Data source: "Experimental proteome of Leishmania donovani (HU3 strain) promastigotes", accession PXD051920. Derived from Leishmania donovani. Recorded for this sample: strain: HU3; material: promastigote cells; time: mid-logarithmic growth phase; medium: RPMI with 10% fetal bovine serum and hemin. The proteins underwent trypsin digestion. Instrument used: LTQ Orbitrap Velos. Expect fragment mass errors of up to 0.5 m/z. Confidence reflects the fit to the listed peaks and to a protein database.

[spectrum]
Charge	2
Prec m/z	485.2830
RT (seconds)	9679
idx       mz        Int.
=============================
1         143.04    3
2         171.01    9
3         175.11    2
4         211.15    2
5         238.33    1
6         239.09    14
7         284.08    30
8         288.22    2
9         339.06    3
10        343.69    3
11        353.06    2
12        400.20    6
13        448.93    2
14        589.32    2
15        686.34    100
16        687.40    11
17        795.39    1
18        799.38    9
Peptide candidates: {"GLLPDWLR": "99%"}
Modified residues: none | Molecular formula: C46H72N12O11 | Monoisotopic mass: 968.5444 Da | Explained intensity: 88% | Bonds covered: 5 of 7 | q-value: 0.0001 | Measured neutral mass: 968.551 Da | Stretches of unproven order: G1-L2, D5-W6
Identified fragments:
ion	m/z
a2	143.04
b2	171.01
y1	175.11
b3	284.08
y2	288.22
y5²⁺	343.69
y6²⁺	400.20
y4	589.32
y5	686.34
y5+i	687.40
b7	795.39
y6	799.38